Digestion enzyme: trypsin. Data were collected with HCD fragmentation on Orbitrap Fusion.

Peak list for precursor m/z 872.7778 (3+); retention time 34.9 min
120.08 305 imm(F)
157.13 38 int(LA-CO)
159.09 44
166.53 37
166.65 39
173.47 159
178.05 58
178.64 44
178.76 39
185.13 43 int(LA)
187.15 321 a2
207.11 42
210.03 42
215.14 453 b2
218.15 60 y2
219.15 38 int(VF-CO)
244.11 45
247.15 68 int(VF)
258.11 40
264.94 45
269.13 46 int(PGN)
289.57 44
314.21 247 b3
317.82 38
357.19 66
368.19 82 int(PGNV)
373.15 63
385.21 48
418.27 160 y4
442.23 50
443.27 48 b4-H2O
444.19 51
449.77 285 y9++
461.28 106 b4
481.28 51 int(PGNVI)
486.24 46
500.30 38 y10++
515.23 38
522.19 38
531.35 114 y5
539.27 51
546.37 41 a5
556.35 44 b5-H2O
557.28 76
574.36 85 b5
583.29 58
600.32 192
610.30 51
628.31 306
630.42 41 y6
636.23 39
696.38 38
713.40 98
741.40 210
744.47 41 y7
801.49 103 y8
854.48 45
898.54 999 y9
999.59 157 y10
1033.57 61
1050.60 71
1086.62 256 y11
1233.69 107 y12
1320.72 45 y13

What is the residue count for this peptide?
The peptide has 25 residues.

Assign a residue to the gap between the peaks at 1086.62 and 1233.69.
Gap: 147.07 | Match: phenylalanine (F) | Residue mass: 147.07

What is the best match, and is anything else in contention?
TLVFLSDGFDNSSFSTPGNVISLAK
Confidence: 0.99